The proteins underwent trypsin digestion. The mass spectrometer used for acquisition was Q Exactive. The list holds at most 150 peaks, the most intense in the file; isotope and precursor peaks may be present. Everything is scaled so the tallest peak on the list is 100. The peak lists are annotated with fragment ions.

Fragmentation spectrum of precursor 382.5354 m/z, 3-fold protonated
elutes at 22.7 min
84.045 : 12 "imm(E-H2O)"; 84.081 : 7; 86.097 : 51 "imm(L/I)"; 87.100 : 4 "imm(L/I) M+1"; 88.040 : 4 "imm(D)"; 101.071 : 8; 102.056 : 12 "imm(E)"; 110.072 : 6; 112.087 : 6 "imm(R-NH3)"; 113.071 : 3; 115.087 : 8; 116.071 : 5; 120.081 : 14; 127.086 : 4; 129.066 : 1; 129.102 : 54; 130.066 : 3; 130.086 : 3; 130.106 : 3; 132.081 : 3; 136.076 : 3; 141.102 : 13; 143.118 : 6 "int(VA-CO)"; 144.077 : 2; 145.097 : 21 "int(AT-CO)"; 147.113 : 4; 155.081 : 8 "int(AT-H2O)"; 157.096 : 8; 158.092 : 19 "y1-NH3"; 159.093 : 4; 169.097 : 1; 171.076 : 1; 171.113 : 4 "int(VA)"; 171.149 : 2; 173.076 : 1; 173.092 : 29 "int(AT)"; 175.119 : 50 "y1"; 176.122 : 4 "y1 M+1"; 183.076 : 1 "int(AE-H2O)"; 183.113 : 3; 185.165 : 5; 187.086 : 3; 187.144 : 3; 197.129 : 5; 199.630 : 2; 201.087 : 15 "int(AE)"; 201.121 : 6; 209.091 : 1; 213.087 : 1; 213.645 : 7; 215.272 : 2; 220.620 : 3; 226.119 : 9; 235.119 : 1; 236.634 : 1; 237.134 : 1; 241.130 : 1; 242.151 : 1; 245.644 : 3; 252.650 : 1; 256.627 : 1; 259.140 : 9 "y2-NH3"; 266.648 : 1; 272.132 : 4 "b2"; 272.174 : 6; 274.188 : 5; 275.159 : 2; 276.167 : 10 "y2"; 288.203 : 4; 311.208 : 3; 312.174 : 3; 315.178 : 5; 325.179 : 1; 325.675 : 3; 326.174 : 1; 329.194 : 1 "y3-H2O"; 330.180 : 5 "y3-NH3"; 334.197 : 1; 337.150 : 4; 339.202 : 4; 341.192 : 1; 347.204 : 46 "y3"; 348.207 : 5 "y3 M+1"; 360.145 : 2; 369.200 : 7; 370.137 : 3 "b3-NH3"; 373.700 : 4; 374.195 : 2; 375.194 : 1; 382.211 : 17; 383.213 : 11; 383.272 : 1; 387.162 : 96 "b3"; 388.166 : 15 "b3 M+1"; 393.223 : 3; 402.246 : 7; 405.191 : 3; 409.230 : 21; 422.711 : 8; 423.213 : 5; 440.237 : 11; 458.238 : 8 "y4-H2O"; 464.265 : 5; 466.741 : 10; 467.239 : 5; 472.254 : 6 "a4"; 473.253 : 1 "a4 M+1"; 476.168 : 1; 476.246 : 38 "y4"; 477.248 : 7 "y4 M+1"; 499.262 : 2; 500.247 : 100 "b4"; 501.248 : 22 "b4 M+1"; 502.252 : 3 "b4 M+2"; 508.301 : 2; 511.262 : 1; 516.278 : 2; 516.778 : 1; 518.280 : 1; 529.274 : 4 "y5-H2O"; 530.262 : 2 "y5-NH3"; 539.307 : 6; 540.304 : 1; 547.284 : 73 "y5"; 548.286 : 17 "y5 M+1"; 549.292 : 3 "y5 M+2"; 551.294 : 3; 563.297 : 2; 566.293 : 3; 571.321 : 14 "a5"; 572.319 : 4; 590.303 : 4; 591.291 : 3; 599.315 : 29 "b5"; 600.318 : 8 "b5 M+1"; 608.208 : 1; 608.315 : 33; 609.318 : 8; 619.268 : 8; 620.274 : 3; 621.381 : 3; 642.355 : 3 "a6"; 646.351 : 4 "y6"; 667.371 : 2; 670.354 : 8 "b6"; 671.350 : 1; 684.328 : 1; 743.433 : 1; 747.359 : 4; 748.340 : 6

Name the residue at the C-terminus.
Residue: arginine (R).

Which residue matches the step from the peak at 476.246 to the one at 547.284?
The observed gap, 71.038, agrees with the residue mass of alanine (A), 71.037.

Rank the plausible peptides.
RDDLVAEATR, probability 0.99

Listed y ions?
y1, y2, y3, y4, y5 and y6.

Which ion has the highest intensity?
m/z 500.247 is identified as b4, representing the first 4 residues (RDDL), charge 1+.